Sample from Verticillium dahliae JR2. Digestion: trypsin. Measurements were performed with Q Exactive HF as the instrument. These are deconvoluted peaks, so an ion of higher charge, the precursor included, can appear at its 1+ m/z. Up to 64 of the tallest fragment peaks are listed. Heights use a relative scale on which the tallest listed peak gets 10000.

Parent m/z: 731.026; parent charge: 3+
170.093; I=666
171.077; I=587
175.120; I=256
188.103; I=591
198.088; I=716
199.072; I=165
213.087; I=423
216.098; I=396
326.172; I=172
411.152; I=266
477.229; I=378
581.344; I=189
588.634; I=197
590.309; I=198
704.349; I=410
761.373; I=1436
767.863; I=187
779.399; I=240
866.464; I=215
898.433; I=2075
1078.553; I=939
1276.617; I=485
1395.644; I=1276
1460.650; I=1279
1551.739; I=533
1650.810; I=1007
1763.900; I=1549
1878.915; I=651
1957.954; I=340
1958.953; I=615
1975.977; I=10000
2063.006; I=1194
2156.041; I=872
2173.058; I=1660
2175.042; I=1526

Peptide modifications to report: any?
Nope.

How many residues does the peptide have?
The peptide is 20 residues long.

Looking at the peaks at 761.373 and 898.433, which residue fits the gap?
The separation is 137.060, consistent with histidine (H) at residue mass 137.059.

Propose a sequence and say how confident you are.
QSPDLVRPPSTDHGNLGNMR - 99%

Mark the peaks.
mz,ion
175.120,y(1)
188.103,a(2)
198.088,b(2)-H2O
199.072,b(2)-NH3
213.087,int. PD
216.098,b(2)
326.172,int. PDL
411.152,b(4)-NH3
477.229,y(4)
581.344,int. PDLVR
590.309,y(5)
704.349,y(6)
761.373,y(7)
767.863,y(14)-NH3 2+
779.399,b(7)-NH3
898.433,y(8)
1276.617,b(12)-NH3
1395.644,y(13)
1551.739,y(14)
1650.810,y(15)
1763.900,y(16)
1878.915,y(17)
1957.954,y(18)-H2O
1958.953,y(18)-NH3
1975.977,y(18)
2063.006,y(19)

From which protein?
Cupin type-1 domain-containing protein (BJF96_g6168, A0A2J8DTG0), residues 90 to 109.

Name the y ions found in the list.
y1, y4, y5, y6, y7, y8, y13, y14, y15, y16, y17, y18 and y19.

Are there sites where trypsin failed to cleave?
None.

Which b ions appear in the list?
b2.